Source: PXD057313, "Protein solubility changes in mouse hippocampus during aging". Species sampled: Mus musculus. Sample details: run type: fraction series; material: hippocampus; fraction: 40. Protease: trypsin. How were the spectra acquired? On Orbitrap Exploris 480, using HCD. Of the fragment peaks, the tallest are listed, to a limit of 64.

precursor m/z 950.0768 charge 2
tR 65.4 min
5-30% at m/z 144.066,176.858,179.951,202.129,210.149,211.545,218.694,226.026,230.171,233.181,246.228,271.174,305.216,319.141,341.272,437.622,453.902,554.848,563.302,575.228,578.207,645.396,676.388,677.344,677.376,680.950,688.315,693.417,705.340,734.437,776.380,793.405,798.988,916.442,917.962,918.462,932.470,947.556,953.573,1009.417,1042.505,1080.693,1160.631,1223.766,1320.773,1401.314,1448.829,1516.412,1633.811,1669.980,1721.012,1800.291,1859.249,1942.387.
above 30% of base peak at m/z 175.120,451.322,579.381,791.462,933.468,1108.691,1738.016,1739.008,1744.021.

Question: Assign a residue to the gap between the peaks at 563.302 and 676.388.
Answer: They sit 113.086 apart, and that matches leucine or isoleucine (L/I) (residue mass 113.084).

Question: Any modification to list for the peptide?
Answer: Yes, list a TMTpro tag on the N-terminus, a TMTpro tag on K4 and a TMTpro tag on K8.

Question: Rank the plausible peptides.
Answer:
#1 [+304.2071]-EELK[+304.2071]PDQK[+304.2071] - 0.90

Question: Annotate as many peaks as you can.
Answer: 791.46 [y4+]; 1108.69 [b4+]; 579.38 [y2+]; 451.32 [y1+]; 563.30 [b2+]; 677.38 [y3-NH3+]; 1320.77 [b6+]; 305.22 [tag ion]; 676.39 [b3+]; 1080.69 [a4+]; 554.85 [b4++]; 1223.77 [y5+]; 1448.83 [b7+]; 645.40 [K[+304.2071]PD internal]

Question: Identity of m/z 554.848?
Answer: Assignment for m/z 554.848: b4++, i.e. the first 4 residues (EELK), charge 2+.

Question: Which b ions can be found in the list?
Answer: b2, b3, b4, b6 and b7.